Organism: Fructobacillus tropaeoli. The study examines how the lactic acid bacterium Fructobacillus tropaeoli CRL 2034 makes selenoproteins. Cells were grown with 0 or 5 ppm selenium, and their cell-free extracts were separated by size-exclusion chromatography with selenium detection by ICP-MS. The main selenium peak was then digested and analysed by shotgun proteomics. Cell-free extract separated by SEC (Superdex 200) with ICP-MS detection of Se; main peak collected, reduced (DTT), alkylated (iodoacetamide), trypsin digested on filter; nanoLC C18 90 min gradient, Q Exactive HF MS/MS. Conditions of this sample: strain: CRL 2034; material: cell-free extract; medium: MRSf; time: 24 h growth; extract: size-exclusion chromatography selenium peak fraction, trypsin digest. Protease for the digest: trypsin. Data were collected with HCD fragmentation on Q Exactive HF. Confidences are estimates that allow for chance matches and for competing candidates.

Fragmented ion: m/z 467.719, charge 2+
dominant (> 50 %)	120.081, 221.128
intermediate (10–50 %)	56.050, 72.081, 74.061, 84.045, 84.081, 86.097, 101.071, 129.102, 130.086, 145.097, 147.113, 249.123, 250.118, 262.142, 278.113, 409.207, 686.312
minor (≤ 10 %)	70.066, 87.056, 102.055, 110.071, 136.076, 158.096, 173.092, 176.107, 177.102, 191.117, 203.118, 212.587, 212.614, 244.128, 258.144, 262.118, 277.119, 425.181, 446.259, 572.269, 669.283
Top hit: TFNYFDK
Assignment confidence: almost certain, 99%
Other possibilities: -
PTMs: none
Chemical formula: C45H59N9O13
Calculated monoisotopic mass: 933.4232 Da
Matched intensity: 69%
Backbone bonds with an ion: 5 of 6
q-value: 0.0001
Protein: Glutamyl-tRNA(Gln) amidotransferase subunit A (gatA, A0ABM9MRG3)
Location: 2-8
Species: Fructobacillus tropaeoli
Order taken from the database: T1-F2
Peak identities: 74.061 a1+, 84.081 imm(K-NH3), 87.056 imm(N), 120.081 imm(F), 129.102 y1-H2O+, 130.086 y1-NH3+, 136.076 imm(Y), 147.113 y1+, 221.128 a2+, 244.128 y2-H2O+, 249.123 b2+, 250.118 int. NY-CO, 262.118 int. FN, 262.142 y2+, 278.113 int. NY, 409.207 y3+, 425.181 int. FNY, 572.269 y4+, 669.283 y5-NH3+, 686.312 y5+